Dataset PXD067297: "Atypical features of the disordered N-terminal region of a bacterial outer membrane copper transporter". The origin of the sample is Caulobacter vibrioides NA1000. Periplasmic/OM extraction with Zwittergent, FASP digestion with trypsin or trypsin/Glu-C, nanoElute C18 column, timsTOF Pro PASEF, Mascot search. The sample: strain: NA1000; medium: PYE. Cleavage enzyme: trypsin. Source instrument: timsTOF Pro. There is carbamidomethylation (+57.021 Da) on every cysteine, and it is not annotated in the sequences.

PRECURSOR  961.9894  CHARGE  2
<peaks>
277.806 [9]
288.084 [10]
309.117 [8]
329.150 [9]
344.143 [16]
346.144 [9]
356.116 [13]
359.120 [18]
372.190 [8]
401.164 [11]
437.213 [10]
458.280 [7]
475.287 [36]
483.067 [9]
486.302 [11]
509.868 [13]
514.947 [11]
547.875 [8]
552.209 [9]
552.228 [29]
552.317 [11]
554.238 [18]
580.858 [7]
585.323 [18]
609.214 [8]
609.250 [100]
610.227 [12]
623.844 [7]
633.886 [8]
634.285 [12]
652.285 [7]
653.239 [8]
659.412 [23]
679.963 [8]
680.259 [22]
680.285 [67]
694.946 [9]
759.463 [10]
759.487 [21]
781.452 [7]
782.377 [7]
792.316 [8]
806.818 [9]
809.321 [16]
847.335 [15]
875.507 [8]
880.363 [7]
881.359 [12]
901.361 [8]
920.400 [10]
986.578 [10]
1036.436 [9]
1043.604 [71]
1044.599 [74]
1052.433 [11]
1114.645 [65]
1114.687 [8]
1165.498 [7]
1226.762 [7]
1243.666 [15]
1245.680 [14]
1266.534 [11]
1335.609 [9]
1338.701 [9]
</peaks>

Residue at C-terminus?
Lysine, symbol K.

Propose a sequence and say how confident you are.
[Gln->pyro-Glu]-QPIDDGAEAGDIVAIAGLSK (99%)

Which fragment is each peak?
internal-DDG = 288.084, internal-IDD = 344.143, internal-DDGA = 359.120, internal-IDDG = 401.164, y_5 = 475.287, b_5 = 552.228, b_6 = 609.250, y_7 = 659.412, b_7 = 680.285, b_8-NH3 = 792.316, b_8 = 809.321, b_9 = 880.363, y_10 = 986.578, y_11 = 1043.604, y_11 M+1 = 1044.599, b_11 = 1052.433, y_12 = 1114.645, b_12 = 1165.498, y_13 = 1243.666, b_14 = 1335.609

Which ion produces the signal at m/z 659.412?
m/z 659.412 = y_7; the last 7 residues (AIAGLSK), charge 1+.

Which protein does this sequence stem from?
Large ribosomal subunit assembly factor BipA (bipA, A0A0H3C6J8), residues 268 to 287.

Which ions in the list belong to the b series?
b5, b6, b7, b8, b9, b11, b12 and b14.